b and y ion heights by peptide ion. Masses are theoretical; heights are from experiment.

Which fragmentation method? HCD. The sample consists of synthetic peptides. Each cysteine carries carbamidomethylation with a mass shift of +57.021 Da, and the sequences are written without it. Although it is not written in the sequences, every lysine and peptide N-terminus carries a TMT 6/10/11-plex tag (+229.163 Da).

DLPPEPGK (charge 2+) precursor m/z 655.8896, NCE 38
345.197 100 b1
376.276 10 y1
378.726 3 y5++
427.253 39 y6++
433.297 6 y2
458.281 62 b2
530.350 86 y3
555.334 14 b3
659.393 7 y4
756.445 26 y5
781.429 13 b5
853.498 55 y6
966.582 6 y7

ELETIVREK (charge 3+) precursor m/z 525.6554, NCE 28
331.213 6 y3++
359.213 9 b1
376.276 16 y1
380.748 4 y4++
437.290 2 y5++
472.297 3 b2
487.813 100 y6++
505.318 22 y2
535.824 19 b7++
552.335 4 y7++
600.345 11 b8++
601.339 38 b3
608.877 16 y8++
702.387 18 b4
815.471 13 b5

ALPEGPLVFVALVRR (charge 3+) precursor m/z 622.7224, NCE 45
175.119 42 y1
301.207 37 b1
307.708 2 y5++
331.220 1 y2
357.243 2 y6++
414.291 77 b2
430.288 2 y3
430.777 3 y7++
480.311 1 y8++
511.344 2 b3
543.373 3 y4
585.380 1 y10++
613.890 4 y11++
614.410 10 y5
640.387 18 b4
678.411 2 y12++
697.408 100 b5
713.478 6 y6
726.938 4 y13++
783.480 1 y14++
794.461 3 b6
860.547 8 y7
907.545 15 b7
959.615 3 y8
1006.613 4 b8
1072.699 1 y9
1226.773 1 y11

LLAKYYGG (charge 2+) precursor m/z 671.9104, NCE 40
343.254 100 b1
442.820 50 b4++
456.338 60 b2
524.352 36 b5++
527.375 51 b3
605.884 13 b6++
634.394 5 b7++
816.445 26 y5
887.482 30 y6
1000.567 29 y7